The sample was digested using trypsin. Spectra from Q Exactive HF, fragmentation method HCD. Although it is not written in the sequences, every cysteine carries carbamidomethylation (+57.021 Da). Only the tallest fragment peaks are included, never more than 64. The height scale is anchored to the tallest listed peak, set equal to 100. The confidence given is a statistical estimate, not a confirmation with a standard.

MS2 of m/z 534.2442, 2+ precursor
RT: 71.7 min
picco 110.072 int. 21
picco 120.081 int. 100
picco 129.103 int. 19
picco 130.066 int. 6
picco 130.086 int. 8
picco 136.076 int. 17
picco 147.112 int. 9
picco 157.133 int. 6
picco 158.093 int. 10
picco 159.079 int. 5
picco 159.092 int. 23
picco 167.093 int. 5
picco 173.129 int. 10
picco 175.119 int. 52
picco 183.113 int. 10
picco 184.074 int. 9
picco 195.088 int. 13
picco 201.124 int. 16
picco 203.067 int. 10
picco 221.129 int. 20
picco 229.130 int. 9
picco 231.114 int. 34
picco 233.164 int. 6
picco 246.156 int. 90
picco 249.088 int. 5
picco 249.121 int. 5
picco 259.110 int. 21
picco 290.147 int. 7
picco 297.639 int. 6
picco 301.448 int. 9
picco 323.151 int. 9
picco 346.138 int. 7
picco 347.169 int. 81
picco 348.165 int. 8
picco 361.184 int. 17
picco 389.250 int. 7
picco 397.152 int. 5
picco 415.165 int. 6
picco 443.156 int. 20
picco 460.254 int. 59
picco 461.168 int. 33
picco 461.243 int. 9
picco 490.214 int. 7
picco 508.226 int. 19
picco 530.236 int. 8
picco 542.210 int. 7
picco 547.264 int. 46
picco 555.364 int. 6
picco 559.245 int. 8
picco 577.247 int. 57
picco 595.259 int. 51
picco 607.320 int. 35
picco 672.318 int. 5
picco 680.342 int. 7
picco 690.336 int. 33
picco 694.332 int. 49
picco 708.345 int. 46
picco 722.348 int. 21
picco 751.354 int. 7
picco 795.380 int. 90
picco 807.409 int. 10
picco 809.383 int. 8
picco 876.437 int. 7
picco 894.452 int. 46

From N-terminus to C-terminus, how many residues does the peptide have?
Number of residues: 9.

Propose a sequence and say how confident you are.
(-17.03)-QFSDFLGDR [99%]

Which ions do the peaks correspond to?
immonium F 120.081 | y3 347.169 | y4 460.254 | y1 175.119 | y5 607.320 | a2 231.114 | b4 461.168 | y6 722.348 | b2 259.110 | b4-H2O 443.156 | y1-NH3 158.093 | y7 809.383 | y2 290.147 | b3 346.138
Probably co-isolated: GHGAGGASIVTFWDAR (3+, m/z 534.60): b2 195.088 | y2 246.156 | y3 361.184 | b7 508.226 | y4 547.264 | b8 595.259 | y5 694.332 | b9 708.345 | y6 795.380 | b10 807.409 | y7 894.452